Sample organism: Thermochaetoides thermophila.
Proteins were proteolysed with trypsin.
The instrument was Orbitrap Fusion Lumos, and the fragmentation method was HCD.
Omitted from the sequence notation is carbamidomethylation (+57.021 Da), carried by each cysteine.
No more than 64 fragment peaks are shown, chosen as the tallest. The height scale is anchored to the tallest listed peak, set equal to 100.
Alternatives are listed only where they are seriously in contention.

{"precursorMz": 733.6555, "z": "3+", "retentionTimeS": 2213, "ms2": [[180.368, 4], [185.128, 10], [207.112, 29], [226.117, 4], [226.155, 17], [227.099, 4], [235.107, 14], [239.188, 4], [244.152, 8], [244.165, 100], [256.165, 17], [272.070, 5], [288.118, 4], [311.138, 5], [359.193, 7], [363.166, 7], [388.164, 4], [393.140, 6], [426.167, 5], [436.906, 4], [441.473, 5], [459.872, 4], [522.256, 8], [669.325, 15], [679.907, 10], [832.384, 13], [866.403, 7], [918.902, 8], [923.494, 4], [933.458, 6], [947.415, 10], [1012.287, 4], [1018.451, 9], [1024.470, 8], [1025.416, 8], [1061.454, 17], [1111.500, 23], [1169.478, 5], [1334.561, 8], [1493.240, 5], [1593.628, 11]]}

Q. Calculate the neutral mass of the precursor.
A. Take the m/z, subtract 1.00728, multiply what remains by 3, and you get 2197.945 Da.

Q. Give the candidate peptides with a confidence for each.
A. YAQCVDKCINDYFYDPK, very high, 99%

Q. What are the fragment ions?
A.
244.165 → y(2)+
207.112 → a(2)+
226.155 → y(2)-H2O+
1061.454 → y(8)+
669.325 → y(5)+
235.107 → b(2)+
832.384 → y(6)+
947.415 → y(7)+
1018.451 → y(16)++
522.256 → y(4)+
1334.561 → y(10)+
918.902 → y(14)++
1025.416 → b(8)+
363.166 → b(3)+
359.193 → y(3)+
393.140 → int NDY
426.167 → int DYF
311.138 → int YF
388.164 → int QCV